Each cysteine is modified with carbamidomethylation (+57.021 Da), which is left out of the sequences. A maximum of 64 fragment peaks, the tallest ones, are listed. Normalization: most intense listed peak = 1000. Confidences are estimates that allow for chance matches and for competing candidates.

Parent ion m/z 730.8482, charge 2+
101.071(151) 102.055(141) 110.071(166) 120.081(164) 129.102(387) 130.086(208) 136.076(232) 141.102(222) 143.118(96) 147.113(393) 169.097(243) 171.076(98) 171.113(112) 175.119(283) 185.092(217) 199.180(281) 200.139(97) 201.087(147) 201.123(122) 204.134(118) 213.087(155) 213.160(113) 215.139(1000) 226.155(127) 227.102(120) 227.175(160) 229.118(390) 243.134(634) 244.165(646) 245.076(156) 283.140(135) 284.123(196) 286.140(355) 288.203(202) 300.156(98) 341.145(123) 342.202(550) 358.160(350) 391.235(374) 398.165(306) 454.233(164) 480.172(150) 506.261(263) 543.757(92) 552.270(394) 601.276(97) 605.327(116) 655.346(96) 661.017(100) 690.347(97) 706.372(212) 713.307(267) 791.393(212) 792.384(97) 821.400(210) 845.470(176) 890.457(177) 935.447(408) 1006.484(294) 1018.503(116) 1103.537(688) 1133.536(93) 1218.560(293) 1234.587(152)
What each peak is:
147.113: y1
244.165: y2
391.235: y3
506.261: y4
605.327: y5
706.372: y6
821.400: y7
935.447: y8
1006.484: y9
1103.537: y10
552.270: y10^2
1218.560: y11
243.134: b2
358.160: b3
129.102: y1-18
130.086: y1-17
226.155: y2-18
543.757: y10-17^2
601.276: y11-17^2
215.139: a2
141.102: PA-28 internal
169.097: PA internal
185.092: DP-28 internal
201.123: TV internal
213.087: DP internal
245.076: ED internal
283.140: PAN internal
284.123: DPA internal
398.165: DPAN internal
102.055: imm E
120.081: imm F
Match: IEDPANDTVDFPK [high]
PTMs: none
Monoisotopic mass: 1459.6831 Da
Mass error: -0.8 ppm
Bonds covered: 11 of 12
From protein: Catenin delta-1 (CTNND1, O60716)
Residues: 636-648
Taxon: Homo sapiens
Precursor neutral mass: 1459.682 Da

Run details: Organism of origin: Homo sapiens. Sample conditions: run type: fraction series; strain: HCCLM3; material: cells; health: hepatocellular carcinoma; method: Q Exactive, data-dependent LC-MS/MS. The fragments were produced by HCD.